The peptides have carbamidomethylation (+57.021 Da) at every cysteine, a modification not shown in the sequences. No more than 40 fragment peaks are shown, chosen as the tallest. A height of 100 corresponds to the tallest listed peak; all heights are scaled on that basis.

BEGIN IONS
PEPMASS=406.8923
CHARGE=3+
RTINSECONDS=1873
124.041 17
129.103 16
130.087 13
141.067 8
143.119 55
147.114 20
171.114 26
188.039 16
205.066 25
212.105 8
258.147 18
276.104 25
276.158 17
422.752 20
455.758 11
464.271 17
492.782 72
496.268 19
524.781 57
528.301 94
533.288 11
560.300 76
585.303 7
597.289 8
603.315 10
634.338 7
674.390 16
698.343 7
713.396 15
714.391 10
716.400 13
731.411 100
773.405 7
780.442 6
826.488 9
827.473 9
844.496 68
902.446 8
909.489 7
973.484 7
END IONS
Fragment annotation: y(1)-H2O (129.103) | y(1)-NH3 (130.087) | a(2) (143.119) | y(1) (147.114) | b(2) (171.114) | int GM[Oxidation] (205.066) | y(2)-H2O (258.147) | int AGM[Oxidation] (276.104) | y(2) (276.158) | y(7)++ (422.752) | y(8)-CH4SO++ (464.271) | y(9)-CH4SO++ (492.782) | y(8)++ (496.268) | y(9)++ (524.781) | y(10)-CH4SO++ (528.301) | y(10)++ (560.300) | y(5) (674.390) | y(6)-H2O (713.396) | y(6)-NH3 (714.391) | y(6) (731.411) | y(7)-H2O (826.488) | y(7)-NH3 (827.473) | y(7) (844.496)
Candidate peptides:
1. VAGM[Oxidation]LGLREEK (99%)
Formula: C51H91N15O17S; Calculated monoisotopic mass: 1217.6438 Da; Matched intensity: 84%; Source protein: Methyl-CpG-binding protein 2 (MECP2, P51608); Position in protein: 2-12; Taxon: Homo sapiens; Order not fixed by the main ion series: L7-E9

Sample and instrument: Taxonomy: Homo sapiens. The enzyme used for digestion was trypsin. The technique used to fragment the peptides was HCD.